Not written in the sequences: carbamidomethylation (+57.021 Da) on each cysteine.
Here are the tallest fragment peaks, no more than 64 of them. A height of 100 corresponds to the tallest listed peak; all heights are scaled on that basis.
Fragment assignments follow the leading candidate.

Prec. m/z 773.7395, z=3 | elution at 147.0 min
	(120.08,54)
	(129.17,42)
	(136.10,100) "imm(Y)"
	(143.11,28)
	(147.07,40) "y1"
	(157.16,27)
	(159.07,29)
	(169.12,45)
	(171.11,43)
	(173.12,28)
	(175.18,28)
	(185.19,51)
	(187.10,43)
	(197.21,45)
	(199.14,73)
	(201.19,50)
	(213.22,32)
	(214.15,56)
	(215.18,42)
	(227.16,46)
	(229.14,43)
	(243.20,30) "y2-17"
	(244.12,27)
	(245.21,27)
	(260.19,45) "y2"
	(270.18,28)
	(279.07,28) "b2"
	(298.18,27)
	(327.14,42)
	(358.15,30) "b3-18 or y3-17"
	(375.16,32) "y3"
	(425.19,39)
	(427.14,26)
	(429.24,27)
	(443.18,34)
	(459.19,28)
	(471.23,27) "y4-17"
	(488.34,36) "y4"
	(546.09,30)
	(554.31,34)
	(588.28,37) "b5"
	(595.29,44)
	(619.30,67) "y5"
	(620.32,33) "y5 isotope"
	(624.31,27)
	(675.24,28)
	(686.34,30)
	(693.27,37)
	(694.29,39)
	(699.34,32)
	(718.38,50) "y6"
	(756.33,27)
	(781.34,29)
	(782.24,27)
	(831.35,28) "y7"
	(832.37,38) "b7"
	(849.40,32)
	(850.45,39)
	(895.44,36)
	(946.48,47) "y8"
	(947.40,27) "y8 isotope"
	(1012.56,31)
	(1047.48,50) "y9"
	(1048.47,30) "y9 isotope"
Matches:
#1 YDPVIDELLDVTDLVMLDLK (confidence 99%)
Modified residues: none; Elemental formula: C105H171N21O35S; Order not fixed by the main ion series: Y1-D2, P3-I5, D6-E7, L8-V11

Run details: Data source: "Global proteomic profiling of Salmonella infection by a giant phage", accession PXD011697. The sample material stems from Salmonella phage SPN3US. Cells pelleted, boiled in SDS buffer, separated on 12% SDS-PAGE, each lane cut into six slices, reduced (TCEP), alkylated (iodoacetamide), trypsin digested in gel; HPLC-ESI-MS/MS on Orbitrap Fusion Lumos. Sample conditions: material: cells; medium: M9CA medium with glucose. The enzyme used for digestion was trypsin. Acquisition instrument: Orbitrap Fusion Lumos. Low-resolution MS/MS; allow 0.5 m/z on fragment masses.